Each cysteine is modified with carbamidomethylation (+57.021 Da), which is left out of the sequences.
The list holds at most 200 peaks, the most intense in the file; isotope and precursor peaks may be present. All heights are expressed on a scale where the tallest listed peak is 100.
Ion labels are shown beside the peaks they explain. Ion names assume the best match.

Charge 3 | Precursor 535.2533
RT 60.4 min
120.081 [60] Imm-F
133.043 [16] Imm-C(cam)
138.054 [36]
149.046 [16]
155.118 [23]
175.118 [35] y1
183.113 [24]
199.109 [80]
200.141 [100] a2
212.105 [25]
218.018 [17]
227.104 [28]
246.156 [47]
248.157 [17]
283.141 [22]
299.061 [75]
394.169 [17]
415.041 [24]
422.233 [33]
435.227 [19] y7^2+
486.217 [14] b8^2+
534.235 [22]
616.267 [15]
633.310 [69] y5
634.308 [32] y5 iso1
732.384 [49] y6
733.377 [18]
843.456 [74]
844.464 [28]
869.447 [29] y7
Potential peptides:
  NLFACEHVVNNMR - good
PTMs: only the fixed ones
Formula: C67H106N22O20S2
Share of listed intensity explained: 40%
Protein's organism: Streptococcus pneumoniae
Neutral mass: 1602.738 Da

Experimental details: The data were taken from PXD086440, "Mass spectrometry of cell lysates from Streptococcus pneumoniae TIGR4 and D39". The study's record names Streptococcus pneumoniae TIGR4 and Streptococcus pneumoniae D39. The sample: strain: TIGR4; genotype: wild type; material: cell lysate; extract: size-exclusion fractions 4-5, >10 kDa, SDS-PAGE band. Cleavage enzyme: trypsin. Note that the instrument was Q Exactive HF.